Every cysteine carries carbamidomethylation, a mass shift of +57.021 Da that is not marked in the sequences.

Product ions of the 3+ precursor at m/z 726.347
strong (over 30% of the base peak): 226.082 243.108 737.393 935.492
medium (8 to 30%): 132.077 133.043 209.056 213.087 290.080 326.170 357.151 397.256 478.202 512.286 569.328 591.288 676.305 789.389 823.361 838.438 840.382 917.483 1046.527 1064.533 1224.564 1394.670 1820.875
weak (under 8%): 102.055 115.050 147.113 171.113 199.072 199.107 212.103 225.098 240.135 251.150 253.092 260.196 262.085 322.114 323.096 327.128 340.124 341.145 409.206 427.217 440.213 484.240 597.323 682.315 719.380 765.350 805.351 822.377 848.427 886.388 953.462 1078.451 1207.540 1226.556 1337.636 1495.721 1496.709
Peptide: NQNPDLTGLCEPTPQDHIK [confident]
Mods: only the fixed ones; Formula: C91H145N27O33S; Bonds covered: 14 of 18; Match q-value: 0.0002; Precursor neutral mass: 2176.019 Da; Stretches of unproven order: N1-Q2, P4-L6, P14-Q15
Fragment ions: y_8+ (935.492), y_6+ (737.393), b_2+ (243.108), b_2-NH3+ (226.082), y_10+ (1224.564), y_16+ (1820.875), y_3+ (397.256), int. CE (290.080), y_7+ (838.438), y_8-H2O+ (917.483), int. PD (213.087), y_9-H2O+ (1046.527), immonium C(cam) (133.043), b_3+ (357.151), y_12+ (1394.670), y_9+ (1064.533), int. PQDHI (591.288), b_8+ (840.382), int. PDL (326.170), int. PTPQDH (676.305), b_8-NH3+ (823.361), y_4+ (512.286), int. PQDH (478.202), int. GL (171.113), y_10-NH3+ (1207.540), int. PDLT (427.217), y_6-H2O+ (719.380), y_11+ (1337.636), int. NP (212.103), b_8-H2O+ (822.377), int. PT (199.107), int. NPDL (440.213), b_2-H2O+ (225.098), b_3-NH3+ (340.124), immonium E (102.055), int. PQD (341.145), y_13+ (1495.721), int. PDLTGL (597.323), int. PDLTG (484.240), int. HI (251.150), b_7-H2O+ (765.350), y_1+ (147.113), int. DH (253.092), y_2+ (260.196), int. NPD (327.128), b_6+ (682.315), b_9+ (953.462), int. CE-CO (262.085)

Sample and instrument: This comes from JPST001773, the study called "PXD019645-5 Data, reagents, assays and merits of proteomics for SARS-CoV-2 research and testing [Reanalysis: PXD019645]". For digestion, trypsin was used. Mass spectrometer: Orbitrap Fusion Lumos.